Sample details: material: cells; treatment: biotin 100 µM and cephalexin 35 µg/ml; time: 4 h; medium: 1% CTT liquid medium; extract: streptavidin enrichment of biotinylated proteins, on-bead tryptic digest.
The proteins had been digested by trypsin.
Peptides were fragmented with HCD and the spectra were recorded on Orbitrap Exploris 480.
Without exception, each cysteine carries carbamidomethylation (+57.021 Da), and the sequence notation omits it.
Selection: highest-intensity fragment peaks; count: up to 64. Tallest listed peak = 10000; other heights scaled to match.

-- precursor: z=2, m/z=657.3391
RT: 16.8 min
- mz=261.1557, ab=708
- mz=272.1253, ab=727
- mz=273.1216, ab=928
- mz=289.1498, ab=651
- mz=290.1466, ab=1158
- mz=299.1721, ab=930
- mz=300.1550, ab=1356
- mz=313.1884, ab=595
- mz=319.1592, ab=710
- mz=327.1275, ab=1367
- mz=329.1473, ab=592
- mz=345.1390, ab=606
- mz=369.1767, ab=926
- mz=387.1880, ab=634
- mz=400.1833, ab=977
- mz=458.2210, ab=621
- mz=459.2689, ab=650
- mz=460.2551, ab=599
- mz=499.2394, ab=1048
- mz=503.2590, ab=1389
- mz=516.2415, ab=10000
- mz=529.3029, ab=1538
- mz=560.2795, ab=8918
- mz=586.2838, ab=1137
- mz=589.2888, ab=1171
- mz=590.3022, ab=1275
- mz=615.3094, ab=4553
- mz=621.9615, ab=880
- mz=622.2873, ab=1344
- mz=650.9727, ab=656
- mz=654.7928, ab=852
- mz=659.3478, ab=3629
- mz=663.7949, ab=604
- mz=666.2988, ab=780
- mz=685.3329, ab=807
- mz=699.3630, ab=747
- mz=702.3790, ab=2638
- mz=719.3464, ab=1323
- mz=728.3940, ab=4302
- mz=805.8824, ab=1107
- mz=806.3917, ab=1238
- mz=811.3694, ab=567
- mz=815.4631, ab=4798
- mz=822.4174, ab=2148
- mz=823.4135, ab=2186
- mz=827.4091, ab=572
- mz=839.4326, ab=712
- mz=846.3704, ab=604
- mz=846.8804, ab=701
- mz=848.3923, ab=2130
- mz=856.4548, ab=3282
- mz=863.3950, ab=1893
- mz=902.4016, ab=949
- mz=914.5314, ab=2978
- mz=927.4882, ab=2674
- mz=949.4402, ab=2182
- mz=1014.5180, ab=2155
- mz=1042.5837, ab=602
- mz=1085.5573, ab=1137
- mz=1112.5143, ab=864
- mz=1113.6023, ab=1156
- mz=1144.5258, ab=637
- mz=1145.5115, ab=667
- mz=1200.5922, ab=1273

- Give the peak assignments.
  273.1216 y2-NH3 | 290.1466 y2 | 300.1550 b3 | 313.1884 internal AQL | 345.1390 internal DASA | 369.1767 b4-H2O | 387.1880 b4 | 458.2210 b5 | 516.2415 y4 | 586.2838 b6 | 615.3094 y5 | 699.3630 b7 | 728.3940 y6 | 839.4326 y7-NH3 | 856.4548 y7 | 927.4882 y8 | 1014.5180 y9 | 1085.5573 y10 | 1200.5922 y11

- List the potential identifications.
  IDASAQLVPEDR (confidence 0.99)
Likely interfering peptide: NSYTEEMAAAAR (2+, m/z 657.29): 459.2689 y5 | 719.3464 y7 | 848.3923 y8 | 949.4402 y9